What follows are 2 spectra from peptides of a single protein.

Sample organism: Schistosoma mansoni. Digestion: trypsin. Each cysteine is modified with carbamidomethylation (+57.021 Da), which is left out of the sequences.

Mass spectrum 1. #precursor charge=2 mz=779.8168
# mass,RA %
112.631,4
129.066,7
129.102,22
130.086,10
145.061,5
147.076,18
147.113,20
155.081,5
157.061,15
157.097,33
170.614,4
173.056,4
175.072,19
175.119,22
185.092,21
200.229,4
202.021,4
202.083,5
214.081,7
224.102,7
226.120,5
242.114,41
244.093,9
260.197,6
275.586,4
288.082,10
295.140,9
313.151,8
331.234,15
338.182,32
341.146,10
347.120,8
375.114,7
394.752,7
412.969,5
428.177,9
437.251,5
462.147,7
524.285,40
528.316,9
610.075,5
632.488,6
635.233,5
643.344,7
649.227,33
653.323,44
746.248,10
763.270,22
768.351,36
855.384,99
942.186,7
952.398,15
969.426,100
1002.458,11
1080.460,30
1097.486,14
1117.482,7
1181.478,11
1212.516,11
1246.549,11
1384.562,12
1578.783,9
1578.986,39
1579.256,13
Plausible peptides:
#1 SSGDDQNSDESVYR (confidence 99%)
Ion assignments:
* 145.061 = int. SG
* 147.076 = a2
* 157.061 = b2-18
* 173.056 = int. GD
* 175.072 = b2
* 175.119 = y1
* 202.083 = int. NS
* 214.081 = b3-18
* 244.093 = int. DQ
* 288.082 = int. GDD
* 338.182 = y2
* 347.120 = b4
* 375.114 = int. SGDD
* 437.251 = y3
* 462.147 = b5
* 524.285 = y4
* 653.323 = y5
* 768.351 = y6
* 855.384 = y7
* 952.398 = y8-17
* 969.426 = y8
* 1080.460 = y9-17
* 1097.486 = y9
* 1212.516 = y10
* 1384.562 = y12

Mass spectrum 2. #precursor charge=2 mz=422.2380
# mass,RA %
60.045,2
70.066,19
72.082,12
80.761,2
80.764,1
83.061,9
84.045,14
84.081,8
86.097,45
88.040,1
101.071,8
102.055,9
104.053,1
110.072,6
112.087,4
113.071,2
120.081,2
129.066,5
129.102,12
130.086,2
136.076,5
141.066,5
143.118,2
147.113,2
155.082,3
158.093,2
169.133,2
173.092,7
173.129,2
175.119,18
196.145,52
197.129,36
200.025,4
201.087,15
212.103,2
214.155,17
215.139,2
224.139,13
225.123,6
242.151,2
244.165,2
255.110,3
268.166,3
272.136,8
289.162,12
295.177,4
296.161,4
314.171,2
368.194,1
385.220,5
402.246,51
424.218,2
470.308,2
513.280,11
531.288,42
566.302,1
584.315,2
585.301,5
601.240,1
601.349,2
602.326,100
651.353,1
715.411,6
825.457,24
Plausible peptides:
#1 QLAELNR (confidence 99%)
Ion assignments:
* 84.045 = imm E-18
* 86.097 = imm L/I
* 101.071 = a1
* 102.055 = imm E
* 112.087 = imm R-17
* 158.093 = y1-17
* 173.092 = int. AE-28
* 175.119 = y1
* 201.087 = int. AE
* 214.155 = a2
* 224.139 = b2-18
* 225.123 = b2-17
* 242.151 = b2
* 272.136 = y2-17
* 289.162 = y2
* 295.177 = b3-18
* 296.161 = b3-17
* 314.171 = int. LAE
* 385.220 = y3-17
* 402.246 = y3
* 424.218 = b4-18
* 513.280 = y4-18
* 531.288 = y4
* 584.315 = y5-18
* 585.301 = y5-17
* 602.326 = y5
* 651.353 = b6-18
* 715.411 = y6

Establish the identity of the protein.
Coatomer subunit beta (A0A3Q0KKR9).

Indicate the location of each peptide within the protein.
SSGDDQNSDESVYR (381-394), QLAELNR (719-725).

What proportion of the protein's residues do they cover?
covered=21; length=1048 residues; coverage=2%